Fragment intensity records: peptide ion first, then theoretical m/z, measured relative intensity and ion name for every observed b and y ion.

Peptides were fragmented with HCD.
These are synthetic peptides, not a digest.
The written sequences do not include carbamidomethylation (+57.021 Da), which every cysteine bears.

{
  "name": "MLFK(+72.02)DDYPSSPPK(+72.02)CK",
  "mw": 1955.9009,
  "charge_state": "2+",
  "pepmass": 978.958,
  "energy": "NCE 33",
  "mz": [147.113, 245.132, 392.200, 592.316, 707.343, 822.370],
  "i": [366, 999, 194, 142, 161, 217],
  "label": ["y1", "b2", "b3", "b4", "b5", "b6"]
}

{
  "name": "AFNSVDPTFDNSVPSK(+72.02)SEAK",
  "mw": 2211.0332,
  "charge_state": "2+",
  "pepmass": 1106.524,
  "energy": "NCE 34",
  "mz": [147.113, 218.150, 219.113, 333.156, 347.193, 420.188, 434.225, 634.283, 634.341, 721.373, 818.425, 917.494, 1004.526, 1118.569, 1233.596, 1380.664, 1481.712, 1578.765, 1693.792],
  "i": [40, 50, 139, 77, 39, 70, 96, 47, 68, 57, 999, 89, 60, 73, 52, 60, 39, 165, 49],
  "label": ["y1", "y2", "b2", "b3", "y3", "b4", "y4", "b6", "y5", "y6", "y7", "y8", "y9", "y10", "y11", "y12", "y13", "y14", "y15"]
}

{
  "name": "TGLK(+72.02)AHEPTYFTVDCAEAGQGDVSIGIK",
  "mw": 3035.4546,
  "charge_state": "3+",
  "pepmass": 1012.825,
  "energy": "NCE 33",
  "mz": [147.113, 159.076, 260.197, 272.160, 317.218, 430.302, 472.277, 504.261, 517.334, 543.314, 585.793, 616.403, 659.327, 680.373, 709.851, 731.430, 788.451, 809.415, 816.899, 906.468, 916.510, 973.531, 1007.516, 1044.568, 1170.579, 1173.611, 1244.648, 1317.647, 1418.695, 1517.763, 1632.790],
  "i": [332, 60, 85, 52, 495, 229, 109, 76, 490, 75, 54, 231, 73, 205, 104, 84, 500, 645, 49, 68, 109, 999, 286, 644, 475, 367, 191, 284, 118, 120, 124],
  "label": ["y1", "b2", "y2", "b3", "y3", "y4", "b4", "b9^2", "y5", "b5", "b10^2", "y6", "b11^2", "b6", "b12^2", "y7", "y8", "b7", "b14^2", "b8", "y9", "y10", "b9", "y11", "b10", "y12", "y13", "b11", "b12", "b13", "b14"]
}

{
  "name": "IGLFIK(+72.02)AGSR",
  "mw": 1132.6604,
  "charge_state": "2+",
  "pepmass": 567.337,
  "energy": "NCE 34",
  "mz": [171.113, 175.119, 262.151, 284.197, 295.666, 319.172, 352.208, 390.210, 425.743, 431.265, 590.326, 703.410, 850.478, 963.562, 1020.584],
  "i": [225, 138, 32, 258, 37, 153, 70, 440, 56, 102, 840, 854, 999, 176, 697],
  "label": ["b2", "y1", "y2", "b3", "y5^2", "y3", "y6^2", "y4", "y7^2", "b4", "y5", "y6", "y7", "y8", "y9"]
}

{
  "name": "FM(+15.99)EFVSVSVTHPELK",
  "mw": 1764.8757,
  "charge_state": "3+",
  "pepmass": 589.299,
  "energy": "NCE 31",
  "mz": [147.113, 195.123, 260.197, 295.111, 312.179, 362.703, 389.239, 424.154, 455.753, 486.292, 505.287, 548.803, 598.338, 623.351, 670.291, 671.872, 724.399, 736.393, 757.323, 809.911, 823.467, 856.391, 910.499, 1009.568, 1096.600, 1195.668],
  "i": [766, 19, 637, 537, 89, 133, 55, 504, 260, 999, 226, 175, 112, 126, 62, 52, 442, 160, 130, 96, 205, 44, 840, 265, 313, 145],
  "label": ["y1", "y3^2", "y2", "b2", "y5^2", "y6^2", "y3", "b3", "y8^2", "y4", "y9^2", "y10^2", "y11^2", "y5", "b5", "y12^2", "y6", "y13^2", "b6", "y14^2", "y7", "b7", "y8", "y9", "y10", "y11"]
}

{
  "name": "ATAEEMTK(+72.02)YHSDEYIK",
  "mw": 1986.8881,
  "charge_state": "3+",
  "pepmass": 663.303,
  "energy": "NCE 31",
  "mz": [147.113, 173.092, 244.129, 260.197, 373.172, 423.260, 446.214, 467.713, 527.746, 552.303, 627.804, 667.330, 678.328, 743.848, 754.362, 783.325, 808.369, 872.890, 891.421, 908.409, 934.419, 1054.484, 1254.600, 1355.648, 1486.688, 1565.642, 1615.731],
  "i": [608, 999, 96, 150, 83, 103, 44, 17, 95, 145, 112, 38, 277, 342, 246, 34, 367, 261, 267, 427, 14, 282, 56, 111, 25, 6, 11],
  "label": ["y1", "b2", "b3", "y2", "b4", "y3", "y7^2", "b8^2", "y8^2", "y4", "y9^2", "y5", "y10^2", "y11^2", "y6", "b13^2", "y12^2", "y13^2", "y7", "y14^2", "b8", "y8", "y9", "y10", "y11", "b13", "y12"]
}

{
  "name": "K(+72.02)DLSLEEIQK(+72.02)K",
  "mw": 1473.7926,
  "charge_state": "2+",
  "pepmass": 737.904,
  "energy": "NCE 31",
  "mz": [147.113, 316.150, 347.229, 429.234, 444.221, 475.287, 500.763, 516.266, 523.790, 588.372, 629.350, 664.851, 717.414, 758.393, 846.457, 887.436, 959.541, 1000.520, 1046.573, 1128.578, 1159.657, 1274.684, 1328.694],
  "i": [174, 999, 356, 486, 10, 229, 2, 134, 1, 217, 36, 3, 210, 26, 384, 23, 311, 28, 516, 17, 278, 146, 8],
  "label": ["y1", "b2", "y2", "b3", "b7^2", "y3", "b8^2", "b4", "y8^2", "y4", "b5", "b10^2", "y5", "b6", "y6", "b7", "y7", "b8", "y8", "b9", "y9", "y10", "b10"]
}